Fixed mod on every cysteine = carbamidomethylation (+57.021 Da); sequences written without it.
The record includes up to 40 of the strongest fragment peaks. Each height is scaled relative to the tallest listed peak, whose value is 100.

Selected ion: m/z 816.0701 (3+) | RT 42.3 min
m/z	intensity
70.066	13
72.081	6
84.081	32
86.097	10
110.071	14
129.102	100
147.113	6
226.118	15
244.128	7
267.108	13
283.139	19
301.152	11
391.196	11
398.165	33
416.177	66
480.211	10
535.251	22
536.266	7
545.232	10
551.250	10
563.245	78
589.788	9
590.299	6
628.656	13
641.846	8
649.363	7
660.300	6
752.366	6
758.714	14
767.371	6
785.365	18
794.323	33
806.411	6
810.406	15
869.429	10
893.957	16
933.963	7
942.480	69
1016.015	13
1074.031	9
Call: GDKDFPPAAAQVAHQKPHASMDK (fairly confident, 90%)
Elemental formula: C106H164N32O33S
Calculated monoisotopic mass: 2445.1859 Da
Explained intensity: 80%
Bonds covered: 11 of 22
Protein's organism: Homo sapiens
Precursor neutral mass: 2445.188 Da
Order taken from the database: G1-D2, P7-A13, H14-Q15, P17-H18, S20-D22
Matched peaks:
P immonium	70.066
V immonium	72.081
K-NH3 immonium	84.081
H immonium	110.071
y1-H2O	129.102
y1	147.113
y2-H2O	244.128
b3-H2O	283.139
b3	301.152
KDF internal	391.196
b4-H2O	398.165
b4	416.177
y4	480.211
a5	535.251
b5-H2O	545.232
y5	551.250
b5	563.245
y10++	589.788
b12-H2O++	590.299
b6	660.300
y21+++	758.714
b15++	767.371
y7	785.365
y17++	893.957
y18-NH3++	933.963
y18++	942.480
y19++	1016.015

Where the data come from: Source organism: Homo sapiens. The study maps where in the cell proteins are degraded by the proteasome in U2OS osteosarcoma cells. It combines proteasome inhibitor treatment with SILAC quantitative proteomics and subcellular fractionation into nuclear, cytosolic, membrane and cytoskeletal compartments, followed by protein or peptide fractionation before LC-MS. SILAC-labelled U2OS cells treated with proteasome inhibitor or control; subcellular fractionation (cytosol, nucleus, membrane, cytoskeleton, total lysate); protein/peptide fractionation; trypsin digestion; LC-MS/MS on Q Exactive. Sample conditions: strain: U2OS; material: cells; extract: cytosolic fraction; method: SILAC labelling, Q Exactive. The sample was digested using trypsin. These are HCD spectra.